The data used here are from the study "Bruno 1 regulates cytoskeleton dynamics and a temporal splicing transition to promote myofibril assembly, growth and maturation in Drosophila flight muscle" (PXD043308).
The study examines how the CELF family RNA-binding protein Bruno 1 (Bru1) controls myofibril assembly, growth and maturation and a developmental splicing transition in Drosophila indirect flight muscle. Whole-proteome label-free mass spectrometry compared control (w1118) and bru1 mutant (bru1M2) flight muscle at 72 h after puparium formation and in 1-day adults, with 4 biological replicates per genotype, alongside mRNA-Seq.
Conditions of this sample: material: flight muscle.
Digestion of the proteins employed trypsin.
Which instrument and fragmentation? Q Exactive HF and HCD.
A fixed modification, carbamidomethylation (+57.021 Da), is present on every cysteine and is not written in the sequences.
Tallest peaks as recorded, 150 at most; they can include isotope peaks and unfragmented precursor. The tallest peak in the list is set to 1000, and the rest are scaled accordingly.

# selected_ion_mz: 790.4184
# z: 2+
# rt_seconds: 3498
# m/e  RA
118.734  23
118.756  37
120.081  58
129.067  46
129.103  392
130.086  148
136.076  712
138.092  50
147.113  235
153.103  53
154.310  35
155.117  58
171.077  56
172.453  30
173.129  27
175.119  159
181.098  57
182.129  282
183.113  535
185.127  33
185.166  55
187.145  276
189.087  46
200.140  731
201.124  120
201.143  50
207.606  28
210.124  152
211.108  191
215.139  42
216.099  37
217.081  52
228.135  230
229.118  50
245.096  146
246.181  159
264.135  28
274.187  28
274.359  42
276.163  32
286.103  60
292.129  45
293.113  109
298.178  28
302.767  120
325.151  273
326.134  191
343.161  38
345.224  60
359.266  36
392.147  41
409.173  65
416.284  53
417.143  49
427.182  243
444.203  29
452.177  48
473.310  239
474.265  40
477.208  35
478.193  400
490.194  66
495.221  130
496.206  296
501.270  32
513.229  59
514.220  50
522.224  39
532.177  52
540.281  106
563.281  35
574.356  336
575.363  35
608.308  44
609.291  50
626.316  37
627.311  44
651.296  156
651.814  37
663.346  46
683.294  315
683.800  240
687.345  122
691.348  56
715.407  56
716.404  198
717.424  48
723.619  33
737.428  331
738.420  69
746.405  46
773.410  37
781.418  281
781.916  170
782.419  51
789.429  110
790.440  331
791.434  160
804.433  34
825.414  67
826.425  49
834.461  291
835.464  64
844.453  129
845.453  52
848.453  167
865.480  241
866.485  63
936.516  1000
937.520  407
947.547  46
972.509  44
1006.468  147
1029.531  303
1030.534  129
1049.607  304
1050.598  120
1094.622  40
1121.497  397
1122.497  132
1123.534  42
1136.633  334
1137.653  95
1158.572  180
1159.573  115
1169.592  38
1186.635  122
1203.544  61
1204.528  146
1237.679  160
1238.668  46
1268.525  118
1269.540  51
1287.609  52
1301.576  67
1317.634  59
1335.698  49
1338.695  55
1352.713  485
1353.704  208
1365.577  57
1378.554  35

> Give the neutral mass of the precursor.
1578.822 Da, where the mass equals 2 times (m/z − 1.00728).

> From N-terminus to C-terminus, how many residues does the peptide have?
15 amino acid residues.

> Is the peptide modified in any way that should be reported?
No, there is none to report.

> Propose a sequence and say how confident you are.
QVDTSIAQYTGGLVK
Assignment confidence: near certain, 99%

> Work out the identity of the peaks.
129.103: y1-H2O
130.086: y1-NH3
136.076: imm(Y)
147.113: y1
171.077: int TS-H2O
173.129: int SI-CO
183.113: int SI-H2O
185.127: int IA
189.087: int TS
200.140: a2
201.124: int SI
201.143: a2 13C
210.124: b2-H2O
211.108: b2-NH3
216.099: int TGG
217.081: int DT
228.135: b2
246.181: y2
264.135: int QY-CO
292.129: int QY
325.151: b3-H2O
326.134: b3-NH3
343.161: b3
359.266: y3
416.284: y4
427.182: b4-NH3
473.310: y5
513.229: b5-H2O
514.220: b5-NH3
574.356: y6
575.363: y6 13C
626.316: b6-H2O
737.428: y7
781.418: p-H2O++
781.916: p-H2O++ 13C
782.419: p-H2O++ 13C2
825.414: b8-H2O
848.453: y8-NH3
865.480: y8
866.485: y8 13C
936.516: y9
937.520: y9 13C
1049.607: y10
1136.633: y11
1237.679: y12
1317.634: b13-NH3
1352.713: y13
1353.704: y13 13C
Further peaks fit a co-eluting peptide: TIPM(+15.99)DGDFFTYTR, 2+, precursor 790.36. Ions: y1 175.119, b2 215.139, y4 540.281, y5 687.345, y8 1006.468, y9 1121.497, y10 1268.525, y11 1365.577